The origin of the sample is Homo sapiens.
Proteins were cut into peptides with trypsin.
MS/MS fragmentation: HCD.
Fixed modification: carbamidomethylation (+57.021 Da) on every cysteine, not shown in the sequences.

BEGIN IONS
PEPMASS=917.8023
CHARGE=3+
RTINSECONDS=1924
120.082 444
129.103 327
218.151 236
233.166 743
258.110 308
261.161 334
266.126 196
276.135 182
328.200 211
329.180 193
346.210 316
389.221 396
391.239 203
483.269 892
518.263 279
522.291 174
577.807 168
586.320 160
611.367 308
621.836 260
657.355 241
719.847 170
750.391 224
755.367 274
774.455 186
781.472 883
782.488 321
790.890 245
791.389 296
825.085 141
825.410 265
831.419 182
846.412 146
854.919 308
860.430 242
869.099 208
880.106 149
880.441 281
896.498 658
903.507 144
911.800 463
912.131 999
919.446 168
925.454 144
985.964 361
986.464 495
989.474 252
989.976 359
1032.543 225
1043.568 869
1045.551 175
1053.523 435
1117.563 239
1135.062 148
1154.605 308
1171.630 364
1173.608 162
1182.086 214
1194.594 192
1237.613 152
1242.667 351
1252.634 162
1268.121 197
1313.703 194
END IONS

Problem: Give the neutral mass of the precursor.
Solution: 2750.385 Da. Working: subtract the proton mass 1.00728 from the m/z, then multiply by 3.

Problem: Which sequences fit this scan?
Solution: LFQEKKEEGYGEAAQFDGLKHQAK (99%)

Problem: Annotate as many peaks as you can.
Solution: 120.082 = immonium F | 129.103 = y1-H2O | 218.151 = y2 | 233.166 = a2 | 258.110 = int QE | 261.161 = b2 | 266.126 = int HQ | 276.135 = int FQ | 328.200 = y3-H2O | 329.180 = y3-NH3 | 346.210 = y3 | 389.221 = b3 | 391.239 = y7++ | 483.269 = y4 | 518.263 = b4 | 522.291 = y9++ | 577.807 = y10-NH3++ | 586.320 = y10++ | 611.367 = y5 | 621.836 = y11++ | 657.355 = y12++ | 719.847 = b12++ | 750.391 = y14++ | 755.367 = b13++ | 774.455 = b6 | 781.472 = y7 | 790.890 = b14++ | 791.389 = b14++ 13C | 846.412 = b15-NH3++ | 854.919 = b15++ | 860.430 = y16++ | 880.106 = y23+++ | 880.441 = y23+++ 13C | 896.498 = y8 | 903.507 = b7 | 911.800 = prec-H2O+++ | 912.131 = prec-NH3+++ | 919.446 = b16-H2O++ | 985.964 = b17++ | 986.464 = b17++ 13C | 989.474 = y18++ | 989.976 = y18++ 13C | 1032.543 = b8 | 1043.568 = y9 | 1053.523 = y19++ | 1117.563 = y20++ | 1135.062 = b20++ | 1154.605 = y10-NH3 | 1171.630 = y10 | 1182.086 = y21++ | 1194.594 = b21-H2O++ | 1237.613 = y22-NH3++ | 1242.667 = y11 | 1252.634 = b10 | 1313.703 = y12